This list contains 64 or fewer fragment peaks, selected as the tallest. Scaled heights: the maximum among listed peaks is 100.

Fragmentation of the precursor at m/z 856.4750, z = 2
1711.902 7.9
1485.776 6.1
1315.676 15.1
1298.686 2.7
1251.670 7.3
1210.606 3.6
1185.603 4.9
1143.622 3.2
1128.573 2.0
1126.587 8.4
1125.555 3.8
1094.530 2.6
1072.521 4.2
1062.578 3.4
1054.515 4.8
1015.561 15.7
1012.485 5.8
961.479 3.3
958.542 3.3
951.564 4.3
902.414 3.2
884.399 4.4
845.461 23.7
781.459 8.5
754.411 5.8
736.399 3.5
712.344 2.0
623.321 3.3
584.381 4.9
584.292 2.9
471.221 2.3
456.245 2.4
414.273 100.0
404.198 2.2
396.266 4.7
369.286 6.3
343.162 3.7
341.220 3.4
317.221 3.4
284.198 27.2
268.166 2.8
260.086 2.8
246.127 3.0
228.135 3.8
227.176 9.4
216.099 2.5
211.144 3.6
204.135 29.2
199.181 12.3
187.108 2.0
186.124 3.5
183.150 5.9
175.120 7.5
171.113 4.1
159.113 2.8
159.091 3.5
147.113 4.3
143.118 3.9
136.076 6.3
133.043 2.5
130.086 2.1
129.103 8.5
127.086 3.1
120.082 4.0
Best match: ILGLGDQGIGGM(ox)GIPIGK
Confidence: 0.99
Close rivals: none
Chemical formula: C75H130N20O23S | Error: +0.9 ppm | Cleavages seen: 13 of 17
Annotated peaks: y1-H2O (129.103), y1-NH3 (130.086), int LG-CO (143.118), y1 (147.113), int LG (171.113), int IP-CO (183.150), y2-H2O (186.124), y2-NH3 (187.108), a2 (199.181), y2 (204.135), int IP (211.144), b2 (227.176), int GLG (228.135), int GIP (268.166), b3 (284.198), y3 (317.221), int LGLG (341.220), int GLGD (343.162), y4 (414.273), y6 (584.381), b8-H2O (736.399), b8 (754.411), y9-CH4SO (781.459), y9 (845.461), y11-CH4SO (951.564), y10 (958.542), y11 (1015.561), y12-NH3 (1126.587), b12 (1128.573), y12 (1143.622), b13 (1185.603), y14-CH4SO (1251.670), b14 (1298.686), y14 (1315.676), y16 (1485.776)

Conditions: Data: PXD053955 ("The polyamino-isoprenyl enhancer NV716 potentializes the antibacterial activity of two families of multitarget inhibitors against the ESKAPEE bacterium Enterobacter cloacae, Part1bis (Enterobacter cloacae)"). The origin of the sample is Enterobacter cloacae. Recorded for this sample: strain: ATCC 23355; material: cell lysate; extract: streptavidin enrichment of click-labelled proteins. The protease here was trypsin. The instrument used was Q Exactive Plus. The software merged each recognised isotope cluster into one peak at charge 1.